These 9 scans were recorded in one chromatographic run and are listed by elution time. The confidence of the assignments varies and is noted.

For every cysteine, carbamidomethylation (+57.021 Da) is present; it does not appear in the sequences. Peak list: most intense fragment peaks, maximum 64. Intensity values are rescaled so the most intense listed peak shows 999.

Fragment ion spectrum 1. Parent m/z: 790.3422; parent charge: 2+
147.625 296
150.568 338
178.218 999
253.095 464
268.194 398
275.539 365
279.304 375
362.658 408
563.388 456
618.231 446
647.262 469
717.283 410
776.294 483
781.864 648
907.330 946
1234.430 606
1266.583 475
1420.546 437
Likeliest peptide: HDDAHAEMPDDAKK
Assignment confidence: 0.90
Modified residues: none; Calculated mass: 1578.6733 Da; Protein match: Nucleosome assembly protein 1-like 5 (NAP1L5, Q96NT1); Location: 169-182
Ions assigned:
m/z 253.095: b(2) +HD
m/z 647.262: b(6)
m/z 776.294: b(7) +E
m/z 907.330: b(8) +M
m/z 1234.430: b(11) +PDD
m/z 717.283: b(13)(2+) +AK

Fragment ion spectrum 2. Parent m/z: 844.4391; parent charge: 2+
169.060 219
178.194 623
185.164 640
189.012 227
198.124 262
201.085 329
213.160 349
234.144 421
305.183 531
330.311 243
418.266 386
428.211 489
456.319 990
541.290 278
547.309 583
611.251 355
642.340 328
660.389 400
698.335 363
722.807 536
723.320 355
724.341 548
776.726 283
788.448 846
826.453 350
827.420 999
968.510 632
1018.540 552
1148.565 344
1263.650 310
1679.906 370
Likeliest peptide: LVAEQETEPSKELSK
Assignment confidence: 0.90
Modified residues: none; Calculated mass: 1686.8676 Da; Protein match: Cell cycle progression protein 1 (CCPG1, Q9ULG6); Location: 194-208
Ions assigned:
m/z 234.144: y(2) +SK
m/z 788.448: y(7)
m/z 1018.540: y(9) +TE
m/z 213.160: b(2) +LV
m/z 541.290: b(5) +AEQ
m/z 185.164: a(2)
m/z 428.211: int VAEQ
m/z 642.340: int PSKELS

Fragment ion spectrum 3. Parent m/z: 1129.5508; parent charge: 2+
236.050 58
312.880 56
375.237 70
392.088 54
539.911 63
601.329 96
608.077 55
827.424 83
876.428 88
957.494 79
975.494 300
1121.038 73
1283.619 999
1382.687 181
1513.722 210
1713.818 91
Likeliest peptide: KNSSQSLMVPQSGSPEPESIR
Assignment confidence: 0.90
Modified residues: none; Calculated mass: 2257.1009 Da; Protein match: Multiple PDZ domain protein (MPDZ, O75970); Location: 1582-1602
Ions assigned:
m/z 375.237: y(3) +SIR
m/z 601.329: y(5) +PE
m/z 827.424: y(7) +PE
m/z 1283.619: y(12)
m/z 1382.687: y(13) +V
m/z 1513.722: y(14) +M
m/z 1713.818: y(16) +SL
m/z 876.428: b(8)
m/z 975.494: b(9) +V
m/z 957.494: b(9)-H2O
m/z 1121.038: parent-NH3(2+)

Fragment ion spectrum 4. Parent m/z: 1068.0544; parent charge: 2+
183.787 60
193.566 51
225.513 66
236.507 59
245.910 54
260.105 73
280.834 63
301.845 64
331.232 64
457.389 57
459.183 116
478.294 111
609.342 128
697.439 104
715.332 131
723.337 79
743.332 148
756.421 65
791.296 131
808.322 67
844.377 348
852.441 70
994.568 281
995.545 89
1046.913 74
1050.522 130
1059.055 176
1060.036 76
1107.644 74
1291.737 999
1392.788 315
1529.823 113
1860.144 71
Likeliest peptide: VCFAQHTPSLPAESPRPLK
Assignment confidence: 0.90
Modified residues: only the fixed ones; Calculated mass: 2134.0993 Da; Protein match: H(+)/Cl(-) exchange transporter 3 (CLCN3, P51790); Location: 732-750
Ions assigned:
m/z 697.439: y(6)
m/z 994.568: y(9) +PAE
m/z 1107.644: y(10) +L
m/z 1291.737: y(12) +PS
m/z 1392.788: y(13) +T
m/z 1529.823: y(14) +H
m/z 260.105: b(2) +VC
m/z 743.332: b(6)
m/z 844.377: b(7) +T
m/z 756.421: y(14)-H2O(2+)
m/z 715.332: a(6)
m/z 1059.055: parent-H2O(2+)

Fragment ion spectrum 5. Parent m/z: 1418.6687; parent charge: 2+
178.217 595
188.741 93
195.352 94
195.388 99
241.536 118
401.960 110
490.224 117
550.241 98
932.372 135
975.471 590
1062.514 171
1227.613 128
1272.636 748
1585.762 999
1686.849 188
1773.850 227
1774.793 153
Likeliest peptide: NSVDTATSSSLSTPSEPLSPTSSLGEER
Assignment confidence: 0.90
Modified residues: none; Calculated mass: 2835.3258 Da; Protein match: Glycogen [starch] synthase, muscle (GYS1, P13807); Location: 709-736
Ions assigned:
m/z 490.224: y(4)
m/z 975.471: y(9)
m/z 1062.514: y(10) +S
m/z 1272.636: y(12) +PL
m/z 1585.762: y(15) +PSE
m/z 1773.850: y(17) +ST

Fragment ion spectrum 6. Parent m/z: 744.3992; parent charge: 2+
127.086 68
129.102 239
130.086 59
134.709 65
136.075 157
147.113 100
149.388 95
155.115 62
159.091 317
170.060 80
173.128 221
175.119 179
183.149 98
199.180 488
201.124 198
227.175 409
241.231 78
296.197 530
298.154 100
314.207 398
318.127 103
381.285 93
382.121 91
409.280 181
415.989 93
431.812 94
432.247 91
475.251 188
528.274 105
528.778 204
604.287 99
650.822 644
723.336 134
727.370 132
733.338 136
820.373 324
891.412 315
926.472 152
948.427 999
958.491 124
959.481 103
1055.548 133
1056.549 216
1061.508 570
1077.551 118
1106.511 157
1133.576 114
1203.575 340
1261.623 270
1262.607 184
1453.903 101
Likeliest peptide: LLSILGASEEDNVK
Assignment confidence: 0.99
Modified residues: none; Calculated mass: 1486.7879 Da; Protein match: Folliculin (FLCN, Q8NFG4); Location: 535-548
Ions assigned:
m/z 147.113: y(1) +K
m/z 475.251: y(4) +DNV
m/z 604.287: y(5) +E
m/z 733.338: y(6) +E
m/z 820.373: y(7) +S
m/z 891.412: y(8) +A
m/z 948.427: y(9) +G
m/z 1061.508: y(10) +L
m/z 1261.623: y(12) +SI
m/z 227.175: b(2) +LL
m/z 314.207: b(3) +S
m/z 129.102: y(1)-H2O
m/z 130.086: y(1)-NH3
m/z 296.197: b(3)-H2O
m/z 409.280: b(4)-H2O
m/z 199.180: a(2)
m/z 173.128: int LS-CO
m/z 201.124: int LS

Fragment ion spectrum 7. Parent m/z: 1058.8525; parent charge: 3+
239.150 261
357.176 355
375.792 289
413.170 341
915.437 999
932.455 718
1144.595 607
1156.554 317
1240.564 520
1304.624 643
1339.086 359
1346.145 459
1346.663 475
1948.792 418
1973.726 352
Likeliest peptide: IDQKPLPTTDSTVTSTFWSHGLAEMAGQR
Assignment confidence: 0.60
Ions assigned:
m/z 932.455: y(9)
m/z 1156.554: y(11) +SH
m/z 1240.564: y(23)(2+)
m/z 357.176: b(3) +IDQ
m/z 915.437: y(9)-NH3

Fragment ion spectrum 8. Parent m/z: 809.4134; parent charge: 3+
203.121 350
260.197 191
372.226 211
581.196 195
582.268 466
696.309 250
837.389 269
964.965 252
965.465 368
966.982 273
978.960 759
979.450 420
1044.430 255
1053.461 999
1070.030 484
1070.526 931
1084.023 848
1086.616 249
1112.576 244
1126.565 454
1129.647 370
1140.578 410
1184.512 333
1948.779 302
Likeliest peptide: RFYDNIEDMIGYRPWPLIK
Assignment confidence: 0.99
Modified residues: none; Calculated mass: 2425.2253 Da; Protein match: Sodium- and chloride-dependent GABA transporter 2 (SLC6A13, Q9NSD5); Location: 475-493
Ions assigned:
m/z 260.197: y(2) +IK
m/z 1129.647: y(9)
m/z 582.268: b(4)
m/z 696.309: b(5) +N
m/z 1053.461: b(8) +IED
m/z 1184.512: b(9) +M
m/z 837.389: b(13)(2+)
m/z 978.960: b(15)(2+) +PW
m/z 1084.023: b(17)(2+) +PL
m/z 1140.578: b(18)(2+) +I
m/z 1126.565: y(18)-H2O(2+)

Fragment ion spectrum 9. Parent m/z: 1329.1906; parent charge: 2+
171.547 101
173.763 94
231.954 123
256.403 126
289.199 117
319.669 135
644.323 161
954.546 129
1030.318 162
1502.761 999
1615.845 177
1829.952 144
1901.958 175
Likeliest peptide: TDSINILADVLPEEMPITVLQSMK
Assignment confidence: 0.60
Ions assigned:
m/z 1502.761: y(13)
m/z 1615.845: y(14) +L
m/z 1829.952: y(16) +DV
m/z 644.323: b(6)

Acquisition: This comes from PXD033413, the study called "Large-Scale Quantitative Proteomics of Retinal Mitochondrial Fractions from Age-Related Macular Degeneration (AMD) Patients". The biological source of the sample is Homo sapiens. Sample conditions: material: retinal pigment epithelium, organelle-enriched fraction; clinical group: early AMD (Minnesota Grading System stage 2). Peptides were produced with trypsin as the protease. The instrument used was Orbitrap Fusion Lumos.